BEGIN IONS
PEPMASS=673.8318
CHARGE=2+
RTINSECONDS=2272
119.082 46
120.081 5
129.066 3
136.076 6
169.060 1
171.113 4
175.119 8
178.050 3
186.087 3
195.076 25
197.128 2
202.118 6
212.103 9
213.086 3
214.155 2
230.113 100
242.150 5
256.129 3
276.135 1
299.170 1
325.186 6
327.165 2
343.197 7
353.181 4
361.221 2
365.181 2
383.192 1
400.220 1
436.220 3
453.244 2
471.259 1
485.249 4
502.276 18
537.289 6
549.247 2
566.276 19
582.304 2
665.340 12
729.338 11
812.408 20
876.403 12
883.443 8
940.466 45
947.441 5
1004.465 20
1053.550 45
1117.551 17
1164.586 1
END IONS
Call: TQLGAFYPFM[+15.9949]R
How sure: very strong
Elemental formula: C63H91N15O16S
Calculated mass: 1345.6489 Da
Explained intensity: 79%
Bonds covered: 7 of 10
Protein match: Lysosomal alpha-glucosidase (GAA, P10253)
Position in protein: 662-672
Organism: Homo sapiens
Order not fixed by the main ion series: T1-Q2, P8-M10
Peak identities: 120.081 is imm. F, 129.066 is int GA, 136.076 is imm. Y, 171.113 is int LG, 175.119 is y1+, 202.118 is a2+, 212.103 is b2-H2O+, 213.086 is b2-NH3+, 214.155 is int QL-CO, 230.113 is b2+, 242.150 is int QL, 276.135 is int GAF, 299.170 is int QLG, 325.186 is b3-H2O+, 343.197 is b3+, 383.192 is b4-NH3+, 400.220 is b4+, 453.244 is b5-H2O+, 471.259 is b5+, 502.276 is y4-CH4SO+, 549.247 is y4-NH3+, 566.276 is y4+, 665.340 is y5-CH4SO+, 729.338 is y5+, 812.408 is y6-CH4SO+, 876.403 is y6+, 883.443 is y7-CH4SO+, 940.466 is y8-CH4SO+, 947.441 is y7+, 1004.465 is y8+, 1053.550 is y9-CH4SO+, 1117.551 is y9+

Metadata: Sample species: Homo sapiens. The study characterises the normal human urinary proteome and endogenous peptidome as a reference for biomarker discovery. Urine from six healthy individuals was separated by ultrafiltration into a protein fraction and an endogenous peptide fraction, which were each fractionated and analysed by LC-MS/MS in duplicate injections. Conditions of this sample: material: urine; clinical group: healthy; extract: protein fraction (ultrafiltration retentate, digested); fraction: fraction 6; method: LC-MS/MS, Q Exactive. Method used for fragmentation: HCD.